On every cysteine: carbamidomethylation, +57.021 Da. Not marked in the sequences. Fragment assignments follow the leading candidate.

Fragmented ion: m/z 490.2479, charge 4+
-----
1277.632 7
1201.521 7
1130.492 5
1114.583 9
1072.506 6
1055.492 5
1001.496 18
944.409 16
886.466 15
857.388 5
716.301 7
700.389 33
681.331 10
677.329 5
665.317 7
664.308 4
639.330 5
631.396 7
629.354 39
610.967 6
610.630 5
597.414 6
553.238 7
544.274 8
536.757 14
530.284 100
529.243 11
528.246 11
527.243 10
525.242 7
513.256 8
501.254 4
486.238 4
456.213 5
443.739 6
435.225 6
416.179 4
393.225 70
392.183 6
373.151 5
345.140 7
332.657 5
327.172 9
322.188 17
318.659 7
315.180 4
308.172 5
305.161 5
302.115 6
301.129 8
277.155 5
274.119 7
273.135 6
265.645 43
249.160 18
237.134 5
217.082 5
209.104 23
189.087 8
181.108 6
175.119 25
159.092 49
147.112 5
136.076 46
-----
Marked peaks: immonium Y = 136.08, immonium W = 159.09, y1 = 175.12, internal-AH-CO = 181.11, internal-SE-CO = 189.09, internal-AH = 209.10, internal-SE = 217.08, internal-VH = 237.13, internal-YL-CO = 249.16, y4++ = 265.65, internal-HY-CO = 273.14, internal-DW-CO = 274.12, internal-YL = 277.16, internal-HY = 301.13, internal-DW = 302.12, y2-NH3 = 305.16, internal-AVH = 308.17, y5++ = 315.18, y2 = 322.19, b6-NH3++ = 332.66, internal-SEQ = 345.14, internal-DWA = 373.15, internal-YLD = 392.18, y3 = 393.23, internal-SEQA = 416.18, y7-NH3++ = 435.23, y7++ = 443.74, b4-NH3 = 456.21, internal-LDWA = 486.24, y8++ = 501.25, y4-NH3 = 513.26, b5-NH3 = 527.24, b9-NH3++ = 528.25, internal-HYLD = 529.24, y4 = 530.28, b9++ = 536.76, b5 = 544.27, y15+++ = 610.63, y15+++ iso1 = 610.97, y5 = 629.35, y10++ = 639.33, b6-NH3 = 664.31, b11++ = 665.32, b6 = 681.33, y6 = 700.39, y7 = 886.47, y8 = 1001.50, b9 = 1072.51, y9 = 1114.58, y10 = 1277.63
Likeliest peptide: KSEQAHYLDWAVHAFR 99%
Modified residues: none; Explained intensity: 88%; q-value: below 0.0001; Order taken from the database: S2-A5

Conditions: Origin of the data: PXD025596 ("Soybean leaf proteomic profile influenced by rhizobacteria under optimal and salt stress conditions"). This one is from Glycine max. The sample: material: leaf; setting: growth chamber, vermiculite; time: 28 days after planting. Peptides were generated by digestion with trypsin. Source instrument: Q Exactive HF.